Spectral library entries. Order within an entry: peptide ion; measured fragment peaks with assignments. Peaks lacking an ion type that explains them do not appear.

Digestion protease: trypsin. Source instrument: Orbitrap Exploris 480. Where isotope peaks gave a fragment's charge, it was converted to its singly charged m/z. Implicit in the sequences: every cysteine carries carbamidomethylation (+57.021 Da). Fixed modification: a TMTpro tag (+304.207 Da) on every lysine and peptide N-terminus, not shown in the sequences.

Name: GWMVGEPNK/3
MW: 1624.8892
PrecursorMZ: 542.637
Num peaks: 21
157.097 46 internal VG
159.091 46 imm(W)
184.108 34 internal PN-CO
187.071 127 internal GE
212.103 82 internal PN
305.214 169 cleaved tag
362.235 214 b1
451.319 549 y1
520.319 169 a2
548.314 454 b2
565.361 609 y2
645.387 128 y3-NH3
651.358 144 a3
662.414 999 y3
679.353 899 b3
750.425 35 a4
778.420 193 b4
835.443 303 b5
848.475 49 y5
936.492 41 a6
964.486 113 b6
Confidence in the match: 99%